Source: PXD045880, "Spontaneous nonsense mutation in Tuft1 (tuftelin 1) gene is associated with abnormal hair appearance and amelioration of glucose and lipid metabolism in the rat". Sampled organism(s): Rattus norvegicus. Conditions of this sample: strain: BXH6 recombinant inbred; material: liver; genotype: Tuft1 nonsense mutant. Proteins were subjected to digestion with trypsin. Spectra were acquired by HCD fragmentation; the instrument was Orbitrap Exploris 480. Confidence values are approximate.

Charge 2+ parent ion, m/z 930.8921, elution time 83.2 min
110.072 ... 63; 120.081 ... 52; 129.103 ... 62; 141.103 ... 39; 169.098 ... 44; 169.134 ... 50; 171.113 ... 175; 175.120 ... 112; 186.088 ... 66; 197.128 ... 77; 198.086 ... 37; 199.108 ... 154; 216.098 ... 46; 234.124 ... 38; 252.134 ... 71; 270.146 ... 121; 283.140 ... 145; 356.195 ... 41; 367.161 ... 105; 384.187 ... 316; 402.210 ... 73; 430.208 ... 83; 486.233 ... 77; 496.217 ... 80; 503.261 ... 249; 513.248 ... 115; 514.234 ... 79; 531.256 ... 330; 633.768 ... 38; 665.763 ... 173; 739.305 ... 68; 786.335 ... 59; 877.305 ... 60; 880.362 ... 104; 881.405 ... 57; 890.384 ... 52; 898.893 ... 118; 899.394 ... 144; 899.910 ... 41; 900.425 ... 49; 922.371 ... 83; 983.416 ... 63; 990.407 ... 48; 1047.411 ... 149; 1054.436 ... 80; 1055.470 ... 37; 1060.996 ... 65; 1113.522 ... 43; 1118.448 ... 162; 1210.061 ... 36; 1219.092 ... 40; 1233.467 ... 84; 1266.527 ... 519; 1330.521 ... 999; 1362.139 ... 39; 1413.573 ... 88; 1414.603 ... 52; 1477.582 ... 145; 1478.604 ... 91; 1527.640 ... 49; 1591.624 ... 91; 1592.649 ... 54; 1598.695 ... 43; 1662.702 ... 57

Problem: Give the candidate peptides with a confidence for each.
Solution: TPANFPDAGLEM(ox)NYC(mmts)R
Probability correct: 99%

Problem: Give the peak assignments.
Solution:
175.120  y1
877.305  y6
1047.411  y8
1118.448  y9
1233.467  y10
1330.521  y11
665.763  y11^2
1477.582  y12
739.305  y12^2
1591.624  y13
1662.702  y14
880.362  y15^2
199.108  b2
270.146  b3
384.187  b4
531.256  b5
1113.522  b11
1266.527  y11-CH4SO
633.768  y11-CH4SO^2
1527.640  y13-CH4SO
252.134  b3-H2O
367.161  b4-NH3
513.248  b5-H2O
514.234  b5-NH3
171.113  a2
356.195  a4
503.261  a5
898.893  prec-CH4SO^2
922.371  prec-NH3^2
141.103  internal-PA-CO
169.098  internal-PA
186.088  internal-AN
283.140  internal-PAN
430.208  internal-PANF
120.081  imm F
899.394  prec-CH4SO^2 isotope

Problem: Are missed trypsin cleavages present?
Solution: No site was missed.